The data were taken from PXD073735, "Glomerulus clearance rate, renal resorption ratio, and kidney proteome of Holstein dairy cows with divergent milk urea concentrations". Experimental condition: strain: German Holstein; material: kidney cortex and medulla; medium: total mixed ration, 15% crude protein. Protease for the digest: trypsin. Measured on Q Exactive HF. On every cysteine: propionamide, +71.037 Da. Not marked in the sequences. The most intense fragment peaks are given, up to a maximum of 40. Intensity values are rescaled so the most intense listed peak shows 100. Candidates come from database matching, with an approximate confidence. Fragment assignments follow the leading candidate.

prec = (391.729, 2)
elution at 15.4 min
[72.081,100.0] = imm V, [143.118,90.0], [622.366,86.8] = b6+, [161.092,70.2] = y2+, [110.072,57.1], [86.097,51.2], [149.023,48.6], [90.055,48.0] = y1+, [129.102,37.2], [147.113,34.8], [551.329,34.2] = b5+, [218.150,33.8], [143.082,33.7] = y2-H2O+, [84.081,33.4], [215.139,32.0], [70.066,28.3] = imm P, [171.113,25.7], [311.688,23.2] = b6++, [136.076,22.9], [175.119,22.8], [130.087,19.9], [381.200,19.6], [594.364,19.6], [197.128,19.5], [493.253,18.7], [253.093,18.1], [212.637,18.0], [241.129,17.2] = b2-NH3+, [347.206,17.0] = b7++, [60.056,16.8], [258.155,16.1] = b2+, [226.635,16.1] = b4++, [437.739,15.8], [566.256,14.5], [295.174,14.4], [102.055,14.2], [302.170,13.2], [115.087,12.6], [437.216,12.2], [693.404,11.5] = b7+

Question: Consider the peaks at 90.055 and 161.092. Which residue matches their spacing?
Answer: Peak-to-peak difference 71.037; matches alanine (A), residue mass 71.037.

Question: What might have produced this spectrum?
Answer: TRPPVAAA
How sure: very likely, 95%

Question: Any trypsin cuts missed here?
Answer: Missed cleavages: none.